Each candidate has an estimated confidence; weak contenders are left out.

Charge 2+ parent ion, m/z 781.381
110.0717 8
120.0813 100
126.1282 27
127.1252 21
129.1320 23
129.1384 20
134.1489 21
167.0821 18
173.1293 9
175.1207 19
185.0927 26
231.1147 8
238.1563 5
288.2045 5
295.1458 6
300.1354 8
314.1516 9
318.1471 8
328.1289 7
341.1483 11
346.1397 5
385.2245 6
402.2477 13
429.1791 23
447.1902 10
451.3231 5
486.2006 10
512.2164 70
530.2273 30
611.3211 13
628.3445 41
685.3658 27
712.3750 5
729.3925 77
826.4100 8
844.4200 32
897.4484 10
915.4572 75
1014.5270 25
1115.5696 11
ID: Q[Ammonia-loss]SFTTVADTPENLR [70%]
Neutral mass: 1560.747 Da
Peak assignments: Imm-F at 120.08, y1 at 175.12, y2 at 288.20, a3 at 318.15, b3-H2O at 328.13, int. PEN at 341.15, b3 at 346.14, y3-NH3 at 385.22, y3 at 402.25, b4-H2O at 429.18, b4 at 447.19, b5-H2O at 530.23, y5-NH3 at 611.32, y5 at 628.34, y6 at 729.39, y7-H2O at 826.41, y7 at 844.42, y8-H2O at 897.45, y8 at 915.46, y9 at 1014.53, y10 at 1115.57

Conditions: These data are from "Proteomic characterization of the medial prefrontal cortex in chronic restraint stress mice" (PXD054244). The material is from Mus musculus. Conditions of this sample: material: medial prefrontal cortex. Protein digestion was performed with trypsin. Instrument = Orbitrap Fusion Lumos.